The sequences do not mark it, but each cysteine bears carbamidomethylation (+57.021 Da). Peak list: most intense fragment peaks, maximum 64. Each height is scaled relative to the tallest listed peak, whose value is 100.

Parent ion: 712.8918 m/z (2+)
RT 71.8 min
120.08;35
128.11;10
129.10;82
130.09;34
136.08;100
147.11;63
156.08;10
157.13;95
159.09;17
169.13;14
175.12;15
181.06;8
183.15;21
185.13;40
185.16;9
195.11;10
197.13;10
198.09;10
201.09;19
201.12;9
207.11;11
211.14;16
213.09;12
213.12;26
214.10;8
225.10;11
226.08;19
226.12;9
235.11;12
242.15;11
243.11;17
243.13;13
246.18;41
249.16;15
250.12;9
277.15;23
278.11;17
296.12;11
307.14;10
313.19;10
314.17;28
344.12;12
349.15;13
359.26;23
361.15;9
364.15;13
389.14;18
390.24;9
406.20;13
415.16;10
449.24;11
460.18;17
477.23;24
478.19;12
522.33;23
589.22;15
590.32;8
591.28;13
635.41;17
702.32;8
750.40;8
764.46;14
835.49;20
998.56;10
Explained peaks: 129.10 -> y_1-H2O; 130.09 -> y_1-NH3; 136.08 -> imm. Y; 147.11 -> y_1; 157.13 -> a_2; 185.13 -> b_2; 246.18 -> y_2; 313.19 -> b_3; 314.17 -> int AEL; 349.15 -> int NYA; 359.26 -> y_3; 364.15 -> int YAE; 390.24 -> int LYI; 477.23 -> int YAEL; 522.33 -> y_4; 635.41 -> y_5; 764.46 -> y_6; 835.49 -> y_7; 998.56 -> y_8
Shortlist:
- ALQNYAELYIVK [confident]
PTMs: none | Elemental formula: C67H105N15O19 | Calculated monoisotopic mass: 1423.7711 Da | Error: -1.5 ppm | Matched intensity: 52% | Backbone bonds with an ion: 10 of 11 | Order taken from the database: A1-L2

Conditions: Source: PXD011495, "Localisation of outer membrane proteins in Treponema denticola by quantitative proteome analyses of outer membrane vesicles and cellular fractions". The sample was prepared from Treponema denticola ATCC 35405. Conditions of this sample: strain: ATCC 35405. Digest: trypsin. Source instrument: Q Exactive.